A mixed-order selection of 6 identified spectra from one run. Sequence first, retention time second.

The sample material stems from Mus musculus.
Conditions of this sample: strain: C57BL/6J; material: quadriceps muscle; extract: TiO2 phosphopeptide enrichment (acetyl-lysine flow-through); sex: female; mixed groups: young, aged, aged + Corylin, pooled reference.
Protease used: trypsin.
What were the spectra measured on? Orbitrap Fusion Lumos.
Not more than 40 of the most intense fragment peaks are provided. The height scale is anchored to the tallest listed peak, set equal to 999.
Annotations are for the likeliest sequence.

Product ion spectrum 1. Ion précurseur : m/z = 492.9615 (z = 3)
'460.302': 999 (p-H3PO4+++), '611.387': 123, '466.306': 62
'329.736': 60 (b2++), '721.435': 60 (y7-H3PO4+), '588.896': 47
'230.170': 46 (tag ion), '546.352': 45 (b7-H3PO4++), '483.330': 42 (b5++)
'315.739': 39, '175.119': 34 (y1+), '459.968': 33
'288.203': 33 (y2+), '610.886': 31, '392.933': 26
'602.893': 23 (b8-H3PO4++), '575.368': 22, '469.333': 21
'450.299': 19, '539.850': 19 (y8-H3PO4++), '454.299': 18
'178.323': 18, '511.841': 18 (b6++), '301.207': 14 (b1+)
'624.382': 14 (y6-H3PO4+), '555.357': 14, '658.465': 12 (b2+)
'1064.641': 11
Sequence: (+229.16)-AK(+229.16)PPLGS(+79.97)LR
Conf.: 0.99
Elution time: 41.5 minutes

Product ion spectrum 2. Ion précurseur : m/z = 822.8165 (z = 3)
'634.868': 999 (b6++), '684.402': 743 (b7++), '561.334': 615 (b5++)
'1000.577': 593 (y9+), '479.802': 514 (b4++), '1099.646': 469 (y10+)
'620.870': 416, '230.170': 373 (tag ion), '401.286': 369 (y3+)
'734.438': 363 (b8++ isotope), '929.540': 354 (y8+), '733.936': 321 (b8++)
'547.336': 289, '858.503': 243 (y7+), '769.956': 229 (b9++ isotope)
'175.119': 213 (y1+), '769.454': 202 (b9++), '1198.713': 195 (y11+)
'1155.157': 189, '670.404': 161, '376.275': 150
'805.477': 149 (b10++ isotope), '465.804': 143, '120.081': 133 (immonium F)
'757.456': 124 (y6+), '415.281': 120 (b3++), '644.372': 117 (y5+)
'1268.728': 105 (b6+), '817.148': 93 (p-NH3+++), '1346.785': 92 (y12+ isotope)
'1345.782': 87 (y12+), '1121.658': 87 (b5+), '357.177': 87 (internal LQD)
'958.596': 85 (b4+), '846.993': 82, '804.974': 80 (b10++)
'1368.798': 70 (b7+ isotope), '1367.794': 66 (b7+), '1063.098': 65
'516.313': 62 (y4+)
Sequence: (+229.16)-LK(+229.16)Q(+0.98)EYFVVAATLQDIIR
Conf.: 0.95
Elution time: 86.0 minutes

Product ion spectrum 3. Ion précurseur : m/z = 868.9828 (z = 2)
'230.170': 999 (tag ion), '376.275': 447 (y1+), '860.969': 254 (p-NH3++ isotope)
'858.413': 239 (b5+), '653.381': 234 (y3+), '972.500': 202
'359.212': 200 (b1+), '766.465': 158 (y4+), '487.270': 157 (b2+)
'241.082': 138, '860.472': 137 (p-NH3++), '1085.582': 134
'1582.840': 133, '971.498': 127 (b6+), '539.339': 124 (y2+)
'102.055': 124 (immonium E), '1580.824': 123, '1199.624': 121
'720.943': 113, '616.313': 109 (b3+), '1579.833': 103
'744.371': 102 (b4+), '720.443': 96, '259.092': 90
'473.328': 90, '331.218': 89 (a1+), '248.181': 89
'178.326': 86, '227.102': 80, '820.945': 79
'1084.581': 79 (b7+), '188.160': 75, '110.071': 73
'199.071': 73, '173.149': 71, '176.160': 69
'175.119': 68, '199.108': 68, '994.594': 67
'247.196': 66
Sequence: (+229.16)-Q(+0.98)QEQNIINYK(+229.16)
Conf.: 0.98
Elution time: 45.2 minutes

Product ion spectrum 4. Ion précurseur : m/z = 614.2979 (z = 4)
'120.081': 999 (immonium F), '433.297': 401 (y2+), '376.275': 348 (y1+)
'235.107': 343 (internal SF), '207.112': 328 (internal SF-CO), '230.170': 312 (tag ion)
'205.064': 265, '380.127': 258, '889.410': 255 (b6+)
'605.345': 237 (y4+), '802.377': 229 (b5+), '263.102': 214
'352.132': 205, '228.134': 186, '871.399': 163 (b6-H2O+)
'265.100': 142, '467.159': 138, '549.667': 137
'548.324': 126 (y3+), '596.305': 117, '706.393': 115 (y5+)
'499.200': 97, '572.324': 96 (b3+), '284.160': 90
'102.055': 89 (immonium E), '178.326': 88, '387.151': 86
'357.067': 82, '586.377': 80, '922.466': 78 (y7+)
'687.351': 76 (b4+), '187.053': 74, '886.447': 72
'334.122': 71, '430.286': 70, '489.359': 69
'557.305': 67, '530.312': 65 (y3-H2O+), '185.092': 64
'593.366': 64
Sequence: (+229.16)-INDDDSFTTFFSETGN(+0.98)GK(+229.16)
Conf.: 0.99
Elution time: 72.6 minutes

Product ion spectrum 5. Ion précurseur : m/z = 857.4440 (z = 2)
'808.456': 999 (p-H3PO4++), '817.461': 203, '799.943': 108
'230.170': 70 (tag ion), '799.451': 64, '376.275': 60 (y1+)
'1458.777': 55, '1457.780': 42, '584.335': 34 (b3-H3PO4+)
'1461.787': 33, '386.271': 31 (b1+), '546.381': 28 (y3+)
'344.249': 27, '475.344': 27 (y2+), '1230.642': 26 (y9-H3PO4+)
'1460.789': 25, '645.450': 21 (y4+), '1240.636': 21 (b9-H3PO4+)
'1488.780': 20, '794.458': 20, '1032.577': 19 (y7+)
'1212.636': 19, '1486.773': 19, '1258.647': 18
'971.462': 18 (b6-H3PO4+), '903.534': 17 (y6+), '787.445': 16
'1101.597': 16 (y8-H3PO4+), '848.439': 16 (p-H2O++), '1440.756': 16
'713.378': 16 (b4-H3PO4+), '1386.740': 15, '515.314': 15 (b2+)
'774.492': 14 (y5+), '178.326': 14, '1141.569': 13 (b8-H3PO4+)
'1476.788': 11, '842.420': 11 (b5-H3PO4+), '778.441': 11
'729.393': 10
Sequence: (+229.16)-RES(+79.97)EEEVAVK(+229.16)
Conf.: 0.99
Elution time: 29.4 minutes

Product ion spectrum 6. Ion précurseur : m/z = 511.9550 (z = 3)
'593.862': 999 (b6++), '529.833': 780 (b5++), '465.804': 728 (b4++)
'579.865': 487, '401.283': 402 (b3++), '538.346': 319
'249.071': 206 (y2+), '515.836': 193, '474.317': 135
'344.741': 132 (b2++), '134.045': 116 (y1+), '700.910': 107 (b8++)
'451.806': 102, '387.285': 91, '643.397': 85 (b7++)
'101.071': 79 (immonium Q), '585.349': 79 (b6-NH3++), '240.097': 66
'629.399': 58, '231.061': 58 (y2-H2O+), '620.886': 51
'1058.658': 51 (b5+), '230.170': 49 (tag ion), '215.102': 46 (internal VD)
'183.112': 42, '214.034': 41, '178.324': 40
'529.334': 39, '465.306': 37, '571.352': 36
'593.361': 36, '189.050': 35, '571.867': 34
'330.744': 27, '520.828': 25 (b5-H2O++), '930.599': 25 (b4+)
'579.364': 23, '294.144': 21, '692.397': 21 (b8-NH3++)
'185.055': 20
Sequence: (+229.16)-TK(+229.16)LEQQVDD
Conf.: 0.99
Elution time: 32.9 minutes